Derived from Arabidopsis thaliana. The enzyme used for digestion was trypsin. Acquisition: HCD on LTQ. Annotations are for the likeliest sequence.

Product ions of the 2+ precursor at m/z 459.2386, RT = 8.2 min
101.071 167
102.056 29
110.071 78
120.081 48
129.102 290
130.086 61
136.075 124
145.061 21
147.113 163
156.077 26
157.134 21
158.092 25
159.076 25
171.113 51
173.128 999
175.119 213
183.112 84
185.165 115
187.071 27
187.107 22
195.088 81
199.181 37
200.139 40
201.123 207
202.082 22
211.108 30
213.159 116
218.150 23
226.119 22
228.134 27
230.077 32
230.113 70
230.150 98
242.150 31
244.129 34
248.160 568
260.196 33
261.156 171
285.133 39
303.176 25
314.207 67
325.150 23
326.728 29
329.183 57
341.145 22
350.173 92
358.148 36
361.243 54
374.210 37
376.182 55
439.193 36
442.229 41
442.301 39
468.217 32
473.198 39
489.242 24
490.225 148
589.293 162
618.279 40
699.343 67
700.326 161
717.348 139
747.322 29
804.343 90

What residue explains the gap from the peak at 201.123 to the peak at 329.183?
The spacing of 128.060 matches glutamine (Q), whose residue mass is 128.059.

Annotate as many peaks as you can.
173.128,a2
129.102,y1-18
201.123,b2
261.156,y2
101.071,immonium Q
147.113,y1
589.293,y5
700.326,y6-17
490.225,y4
717.348,y6
350.173,y6-18^2+
183.112,b2-18
699.343,y6-18
130.086,y1-17
329.183,b3
376.182,y3
200.139,internal QV-28
473.198,y4-17
244.129,y2-17
230.077,internal ND
242.150,internal LQ
228.134,internal QV
202.082,internal ND-28

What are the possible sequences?
* SLQVNDNK - confident